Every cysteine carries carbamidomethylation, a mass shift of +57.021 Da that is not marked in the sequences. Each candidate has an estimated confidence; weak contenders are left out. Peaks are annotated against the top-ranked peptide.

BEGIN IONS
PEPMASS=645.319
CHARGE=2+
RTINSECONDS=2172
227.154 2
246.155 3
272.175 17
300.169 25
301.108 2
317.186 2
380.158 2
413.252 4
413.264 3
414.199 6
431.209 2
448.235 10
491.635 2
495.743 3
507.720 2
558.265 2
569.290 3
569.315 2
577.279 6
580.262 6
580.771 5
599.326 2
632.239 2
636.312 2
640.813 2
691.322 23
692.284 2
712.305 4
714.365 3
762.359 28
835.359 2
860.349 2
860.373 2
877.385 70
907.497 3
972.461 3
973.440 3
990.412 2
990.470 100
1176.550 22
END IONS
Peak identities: 246.155 -> y2 +AR; 448.235 -> y4 +MA; 577.279 -> y5 +E; 691.322 -> y6 +N; 762.359 -> y7 +A; 877.385 -> y8 +D; 990.470 -> y9 +L; 495.743 -> y9^2+; 1176.550 -> y10 +W; 300.169 -> b2 +IW; 413.252 -> b3 +L; 599.326 -> b5 +DA; 973.440 -> b8 +NEM; 431.209 -> y4-NH3; 860.349 -> y8-NH3; 972.461 -> y9-H2O; 580.262 -> y10-NH3^2+; 272.175 -> a2; 636.312 -> precursor-H2O^2+; 414.199 -> internal LDAN
Sequence: IWLDANEMAAR [99%]
Formula: C56H88N16O17S; Theoretical neutral mass: 1288.6234 Da; Intensity explained: 87%; Bond coverage: 9 of 10; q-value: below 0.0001; From protein: Cation/multidrug efflux pump, AcrB family (acrB3, A0A0H3C7I8); Position in protein: 185-195; Organism: Caulobacter vibrioides; Measured neutral mass: 1288.623 Da

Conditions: The sample was taken from Caulobacter vibrioides NA1000. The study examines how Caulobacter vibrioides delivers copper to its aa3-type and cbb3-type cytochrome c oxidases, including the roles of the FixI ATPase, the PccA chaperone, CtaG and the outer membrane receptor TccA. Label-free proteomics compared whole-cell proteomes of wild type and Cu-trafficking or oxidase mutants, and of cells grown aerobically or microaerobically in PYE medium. Recorded for this sample: strain: NA1000; material: whole cells. The protease here was trypsin. Run on timsTOF Pro.